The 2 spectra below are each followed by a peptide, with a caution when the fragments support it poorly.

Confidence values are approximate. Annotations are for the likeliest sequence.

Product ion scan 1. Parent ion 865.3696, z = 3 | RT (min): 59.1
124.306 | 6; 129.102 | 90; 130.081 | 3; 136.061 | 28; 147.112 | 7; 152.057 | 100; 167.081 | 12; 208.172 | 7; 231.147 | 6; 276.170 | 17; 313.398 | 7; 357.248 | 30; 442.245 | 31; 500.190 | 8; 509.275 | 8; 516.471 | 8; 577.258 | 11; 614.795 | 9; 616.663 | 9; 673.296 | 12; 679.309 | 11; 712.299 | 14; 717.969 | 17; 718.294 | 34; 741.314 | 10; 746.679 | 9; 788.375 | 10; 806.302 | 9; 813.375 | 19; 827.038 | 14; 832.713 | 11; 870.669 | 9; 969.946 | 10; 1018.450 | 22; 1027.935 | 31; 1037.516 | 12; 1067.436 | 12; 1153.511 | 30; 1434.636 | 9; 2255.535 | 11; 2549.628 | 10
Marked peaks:
147.11,y1 +K
357.25,y3 +PI
813.38,y7
1153.51,y10 +PQD
577.26,y10^2
1067.44,y19^2
276.17,b2 +KF
129.10,y1-18
806.30,y14-17^2
1018.45,y19-98^2
442.25,b4-18
712.30,b13-17^2
Best hit: KFPSPPHSSNGHS[Phospho]PQDTSTS[Phospho]PIK isolated at M+1, 35%; else KFPSPPHS[Phospho]SNGHSPQDTSTS[Phospho]PIK isolated at M+1, 10%; else KFPSPPHS[Phospho]SN[Deamidated]GHSPQDT[Phospho]STSPIK, 10%; else KFPSPPHSS[Phospho]NGHSPQDTSTS[Phospho]PIK isolated at M+1, 5%

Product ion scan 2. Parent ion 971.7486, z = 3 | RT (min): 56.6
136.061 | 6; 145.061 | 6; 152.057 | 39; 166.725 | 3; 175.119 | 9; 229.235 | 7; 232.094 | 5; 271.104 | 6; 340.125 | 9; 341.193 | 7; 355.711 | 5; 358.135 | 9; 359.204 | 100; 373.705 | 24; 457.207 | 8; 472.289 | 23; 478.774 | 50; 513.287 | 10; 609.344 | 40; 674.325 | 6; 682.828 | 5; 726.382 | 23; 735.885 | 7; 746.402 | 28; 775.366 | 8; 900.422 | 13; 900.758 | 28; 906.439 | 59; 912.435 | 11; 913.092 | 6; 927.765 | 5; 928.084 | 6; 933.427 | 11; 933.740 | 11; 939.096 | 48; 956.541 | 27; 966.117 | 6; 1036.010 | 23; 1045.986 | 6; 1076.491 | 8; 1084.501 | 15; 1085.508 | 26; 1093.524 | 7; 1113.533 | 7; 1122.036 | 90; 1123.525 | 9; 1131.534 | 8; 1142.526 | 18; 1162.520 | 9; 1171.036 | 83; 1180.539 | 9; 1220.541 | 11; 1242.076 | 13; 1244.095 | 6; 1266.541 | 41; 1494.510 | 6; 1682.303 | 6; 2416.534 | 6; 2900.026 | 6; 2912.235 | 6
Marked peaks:
175.12,y1 +R
359.20,y3 +PS
472.29,y4 +I
609.34,y5 +H
746.40,y6 +H
373.71,y6^2
956.54,y8 +PI
478.77,y8^2
1123.53,y9 +S[Phospho]
775.37,y13^2
900.42,y15^2 +YS
145.06,b2 +SG
232.09,b3 +S
341.19,y3-18
513.29,y9-98^2
1220.54,y10-17
674.33,y11-18^2
726.38,y13-98^2
1085.51,y19-17^2
1142.53,y20-18^2
1171.04,y21-18^2
271.10,b4-18
358.14,b5-98
457.21,b6-98
1266.54,b14-98
939.10,precursor-98^3
Best hit: SGSGS[Phospho]VGN[Deamidated]GSSRYSPSQNS[Phospho]PIHHIPSR, 90%
Mods: phosphorylation on S5, deamidation on N8 and phosphorylation on S19
Chemical formula: C113H179N39O48P2
Protein: Bcl-2-associated transcription factor 1 (BCLAF1, Q9NYF8)
Location: 272-298
Species: Homo sapiens
Order taken from the database: S1-G2, G4-R12, Y13-S14, P15-N18, P20-I21, P25-S26

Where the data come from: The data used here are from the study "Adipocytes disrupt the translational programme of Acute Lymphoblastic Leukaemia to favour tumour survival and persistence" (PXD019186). The biological material was derived from Homo sapiens. The study asks how bone marrow adipocytes change the signalling of acute lymphoblastic leukaemia cells. Nalm-6 cells were co-cultured with 3T3-L1 adipocytes or pre-adipocytes for 24 or 72 h, then profiled by label-free phosphoproteomics. There were two biological replicates per condition, each injected twice. Proteins were digested with trypsin. Mass spectrometer used: Q Exactive.